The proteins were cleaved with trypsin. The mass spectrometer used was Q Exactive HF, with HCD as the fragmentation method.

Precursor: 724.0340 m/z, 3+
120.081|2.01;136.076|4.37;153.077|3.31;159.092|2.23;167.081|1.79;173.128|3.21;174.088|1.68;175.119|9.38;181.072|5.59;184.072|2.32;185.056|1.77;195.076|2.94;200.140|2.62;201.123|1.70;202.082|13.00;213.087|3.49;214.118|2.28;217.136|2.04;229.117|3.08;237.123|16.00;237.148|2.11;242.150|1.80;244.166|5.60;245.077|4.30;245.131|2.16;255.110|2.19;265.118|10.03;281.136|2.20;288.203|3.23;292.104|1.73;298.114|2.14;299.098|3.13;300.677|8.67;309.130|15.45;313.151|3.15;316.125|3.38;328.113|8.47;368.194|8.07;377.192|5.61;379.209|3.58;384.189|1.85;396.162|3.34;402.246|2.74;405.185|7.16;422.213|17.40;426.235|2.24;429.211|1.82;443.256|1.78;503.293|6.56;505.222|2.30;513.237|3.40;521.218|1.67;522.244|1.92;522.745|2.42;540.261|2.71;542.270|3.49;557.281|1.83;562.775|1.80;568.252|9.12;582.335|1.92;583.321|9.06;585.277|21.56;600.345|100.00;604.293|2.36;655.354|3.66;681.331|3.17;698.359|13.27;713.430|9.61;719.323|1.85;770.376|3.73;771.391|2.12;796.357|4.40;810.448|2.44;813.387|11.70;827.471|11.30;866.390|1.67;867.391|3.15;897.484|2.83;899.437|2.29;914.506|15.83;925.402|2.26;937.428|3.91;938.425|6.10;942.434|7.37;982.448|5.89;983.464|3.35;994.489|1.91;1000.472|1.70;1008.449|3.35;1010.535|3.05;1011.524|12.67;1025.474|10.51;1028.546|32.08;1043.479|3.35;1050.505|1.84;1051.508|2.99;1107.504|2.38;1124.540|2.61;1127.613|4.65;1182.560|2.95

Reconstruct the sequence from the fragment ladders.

For the precursor at m/z 724.0340 in charge state 3+, the neutral mass is 2169.080 Da.

From a start of water plus a proton (19.018), the y ions read from the C-terminal end:
y1 175.119: +156.101 = R
y2 288.203: +113.084 = L/I
y3 402.246: +114.043 = N
y4 503.293: +101.047 = T
y5 600.345: +97.052 = P
y6 713.430: +113.085 = L/I
y7 827.471: +114.041 = N
y8 914.506: +87.035 = S
y9 1028.546: +114.040 = N
y10 1127.613: +99.067 = V
Mass difference, last y ion to MH+: 1042.47 = a stretch of undetermined residues

b series | from N-terminus | start H+ (1.007):
b1 181.072: +180.065 = H with the terminal +43.01
b2 309.130: +128.058 = Q
b3 422.213: +113.083 = L/I
b4 585.277: +163.064 = Y
b5 698.359: +113.082 = L/I
b6 813.387: +115.028 = D
b7 942.434: +129.047 = E
b8 1043.479: +101.045 = T

Peptide: (+43.01)-HQLYIDETVNSNIPTNLR | calculated mass: 2169.081 Da. The mass differences alone cannot distinguish L from I.

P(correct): 0.90
Annotation: 175.119 [y1 +R]; 288.203 [y2 +L]; 402.246 [y3 +N]; 503.293 [y4 +T]; 600.345 [y5 +P]; 300.677 [y5²⁺]; 713.430 [y6 +I]; 827.471 [y7 +N]; 914.506 [y8 +S]; 1028.546 [y9 +N]; 1127.613 [y10 +V]; 181.072 [b1 +(+43.01)-H]; 309.130 [b2 +Q]; 422.213 [b3 +L]; 585.277 [b4 +Y]; 698.359 [b5 +I]; 813.387 [b6 +D]; 942.434 [b7 +E]; 1043.479 [b8 +T]; 522.244 [b8²⁺]; 582.335 [y5-H2O]; 583.321 [y5-NH3]; 810.448 [y7-NH3]; 897.484 [y8-NH3]; 1010.535 [y9-H2O]; 1011.524 [y9-NH3]; 292.104 [b2-NH3]; 405.185 [b3-NH3]; 568.252 [b4-NH3]; 681.331 [b5-NH3]; 796.357 [b6-NH3]; 925.402 [b7-NH3]; 1025.474 [b8-H2O]; 513.237 [b8-H2O²⁺]; 1124.540 [b9-H2O]; 562.775 [b9-H2O²⁺]; 153.077 [a1]; 281.136 [a2]; 557.281 [a4]; 173.128 [internal-TV-CO]; 174.088 [internal-NS-CO]; 184.072 [internal-NS-H2O]; 201.123 [internal-TV]; 202.082 [internal-NS]; 214.118 [internal-VN]; 229.117 [internal-ID]; 242.150 [internal-QL]; 245.077 [internal-DE]; 298.114 [internal-NSN-H2O]; 313.151 [internal-PTN]; 316.125 [internal-NSN]; 426.235 [internal-NIPT]; 429.211 [internal-NSNI]; 136.076 [immonium Y]; 522.745 [b8²⁺+i]